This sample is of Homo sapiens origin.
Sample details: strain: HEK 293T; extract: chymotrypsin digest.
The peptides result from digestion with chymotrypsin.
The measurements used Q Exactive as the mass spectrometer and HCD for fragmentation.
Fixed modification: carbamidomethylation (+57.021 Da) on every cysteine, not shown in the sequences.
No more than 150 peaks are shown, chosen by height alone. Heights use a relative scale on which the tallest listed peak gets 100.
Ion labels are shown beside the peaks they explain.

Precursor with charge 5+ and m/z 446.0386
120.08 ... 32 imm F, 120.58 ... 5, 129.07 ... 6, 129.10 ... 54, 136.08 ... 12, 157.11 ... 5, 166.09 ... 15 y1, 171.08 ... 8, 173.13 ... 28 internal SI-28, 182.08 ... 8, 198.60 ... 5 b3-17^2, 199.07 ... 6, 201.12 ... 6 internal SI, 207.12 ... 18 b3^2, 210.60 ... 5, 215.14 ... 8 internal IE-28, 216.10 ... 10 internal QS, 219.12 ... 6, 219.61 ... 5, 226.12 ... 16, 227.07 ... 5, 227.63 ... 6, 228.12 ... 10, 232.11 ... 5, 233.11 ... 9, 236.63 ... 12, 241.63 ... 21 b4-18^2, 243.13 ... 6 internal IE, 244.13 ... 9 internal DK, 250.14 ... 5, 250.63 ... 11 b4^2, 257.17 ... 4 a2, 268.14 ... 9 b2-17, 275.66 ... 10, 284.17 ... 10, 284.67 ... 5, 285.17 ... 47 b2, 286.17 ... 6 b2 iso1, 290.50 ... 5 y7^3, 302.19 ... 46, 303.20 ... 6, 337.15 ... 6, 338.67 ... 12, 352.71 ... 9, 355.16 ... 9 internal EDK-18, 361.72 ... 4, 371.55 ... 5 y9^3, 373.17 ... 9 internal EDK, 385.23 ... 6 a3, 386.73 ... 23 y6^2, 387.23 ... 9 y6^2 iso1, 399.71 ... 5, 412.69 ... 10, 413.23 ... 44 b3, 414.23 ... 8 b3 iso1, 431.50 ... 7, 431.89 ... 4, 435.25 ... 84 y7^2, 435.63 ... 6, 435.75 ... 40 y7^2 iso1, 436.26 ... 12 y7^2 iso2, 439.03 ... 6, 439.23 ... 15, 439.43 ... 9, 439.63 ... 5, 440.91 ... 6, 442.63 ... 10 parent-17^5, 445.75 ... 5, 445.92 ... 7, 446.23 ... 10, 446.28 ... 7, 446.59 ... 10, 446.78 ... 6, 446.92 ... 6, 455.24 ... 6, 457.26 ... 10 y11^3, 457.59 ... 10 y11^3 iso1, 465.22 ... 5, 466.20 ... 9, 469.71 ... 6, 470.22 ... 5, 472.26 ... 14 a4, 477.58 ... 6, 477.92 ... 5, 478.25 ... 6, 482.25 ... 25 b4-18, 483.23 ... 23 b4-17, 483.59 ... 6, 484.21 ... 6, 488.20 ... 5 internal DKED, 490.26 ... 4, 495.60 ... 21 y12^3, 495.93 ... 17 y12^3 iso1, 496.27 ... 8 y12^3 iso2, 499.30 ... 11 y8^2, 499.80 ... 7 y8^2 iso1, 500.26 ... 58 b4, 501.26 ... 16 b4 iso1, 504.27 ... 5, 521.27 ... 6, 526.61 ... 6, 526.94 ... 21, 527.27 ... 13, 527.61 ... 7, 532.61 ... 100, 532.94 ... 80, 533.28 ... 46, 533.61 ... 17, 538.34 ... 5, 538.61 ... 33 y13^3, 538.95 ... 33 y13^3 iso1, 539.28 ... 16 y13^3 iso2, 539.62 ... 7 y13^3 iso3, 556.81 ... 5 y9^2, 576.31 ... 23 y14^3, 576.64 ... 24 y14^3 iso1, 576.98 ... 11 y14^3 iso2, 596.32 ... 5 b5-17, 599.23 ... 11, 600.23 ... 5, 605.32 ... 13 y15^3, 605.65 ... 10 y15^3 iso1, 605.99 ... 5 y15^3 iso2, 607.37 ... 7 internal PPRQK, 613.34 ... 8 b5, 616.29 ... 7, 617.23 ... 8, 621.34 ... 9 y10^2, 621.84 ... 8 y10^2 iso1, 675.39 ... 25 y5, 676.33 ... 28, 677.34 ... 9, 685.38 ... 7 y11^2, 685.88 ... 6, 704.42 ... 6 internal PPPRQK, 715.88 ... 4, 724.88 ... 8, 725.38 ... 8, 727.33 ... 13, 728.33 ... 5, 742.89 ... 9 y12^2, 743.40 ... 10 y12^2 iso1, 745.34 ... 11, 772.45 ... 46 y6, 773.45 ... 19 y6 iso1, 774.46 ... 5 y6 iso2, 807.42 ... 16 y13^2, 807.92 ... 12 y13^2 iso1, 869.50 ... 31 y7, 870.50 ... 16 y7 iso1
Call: RQQSIEDKEDKPPPRQKF
Probability correct: 0.99
Mods: none | Chemical formula: C96H156N30O31 | Calculated mass: 2225.1553 Da | Precursor error: +0.6 ppm | Share of listed intensity explained: 56% | Bonds covered: 13 of 17 | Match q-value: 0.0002 | From protein: Protein PRRC2B (PRRC2B, Q5JSZ5) | Position in protein: 477-494 | Taxon: Homo sapiens | Stretches of unproven order: R1-Q2, P14-K17